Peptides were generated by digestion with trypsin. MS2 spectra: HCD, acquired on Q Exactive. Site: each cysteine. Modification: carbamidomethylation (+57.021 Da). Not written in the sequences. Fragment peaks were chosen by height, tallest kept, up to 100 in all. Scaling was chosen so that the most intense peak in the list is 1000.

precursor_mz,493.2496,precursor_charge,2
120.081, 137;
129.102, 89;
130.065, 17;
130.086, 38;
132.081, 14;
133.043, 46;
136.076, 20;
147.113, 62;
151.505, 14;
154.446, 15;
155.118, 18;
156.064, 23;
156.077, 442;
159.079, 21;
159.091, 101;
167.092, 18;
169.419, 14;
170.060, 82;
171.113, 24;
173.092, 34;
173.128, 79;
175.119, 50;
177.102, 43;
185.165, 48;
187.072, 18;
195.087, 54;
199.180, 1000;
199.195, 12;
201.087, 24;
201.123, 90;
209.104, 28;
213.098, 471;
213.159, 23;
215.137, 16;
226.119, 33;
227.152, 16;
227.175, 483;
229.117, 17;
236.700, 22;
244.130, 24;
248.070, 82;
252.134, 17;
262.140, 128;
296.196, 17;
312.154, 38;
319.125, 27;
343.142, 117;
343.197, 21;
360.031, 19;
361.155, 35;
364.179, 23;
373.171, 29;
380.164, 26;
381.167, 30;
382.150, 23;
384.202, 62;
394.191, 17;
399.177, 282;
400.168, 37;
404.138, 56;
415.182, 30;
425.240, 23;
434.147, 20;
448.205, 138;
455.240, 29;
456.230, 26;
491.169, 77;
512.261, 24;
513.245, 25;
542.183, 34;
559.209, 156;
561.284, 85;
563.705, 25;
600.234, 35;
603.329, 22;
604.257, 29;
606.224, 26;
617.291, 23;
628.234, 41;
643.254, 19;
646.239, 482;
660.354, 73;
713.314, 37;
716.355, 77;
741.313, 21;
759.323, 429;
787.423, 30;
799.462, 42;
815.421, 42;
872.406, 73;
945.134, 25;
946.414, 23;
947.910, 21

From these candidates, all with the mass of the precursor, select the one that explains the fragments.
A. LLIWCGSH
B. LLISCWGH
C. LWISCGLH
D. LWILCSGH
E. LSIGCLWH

The answer is B. Ion types: b and y; matched: 6 for A, 9 for B, 2 for C, 3 for D and 4 for E.

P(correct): 99%
Fragment assignments:
| m/z | ion |
|---|---|
| 199.18 | a2 |
| 227.18 | b2 |
| 646.24 | y5 |
| 213.10 | y2 |
| 156.08 | y1 |
| 759.32 | y6 |
| 399.18 | y3 |
| 559.21 | y4 |
| 343.14 | internal ISC-18 |
| 159.09 | imm(W) |
| 201.12 | internal IS |
| 248.07 | internal SC |
| 173.13 | internal IS-28 |
| 491.17 | internal SCWG |
| 872.41 | y7 |
| 404.14 | internal CWG |
| 195.09 | y2-18 |
| 133.04 | imm(C(cam)) |
| 628.23 | y5-18 |
| 361.16 | internal ISC |
| 381.17 | y3-18 |
| 380.16 | y6^2 |
| 741.31 | y6-18 |
| 434.15 | internal SCW |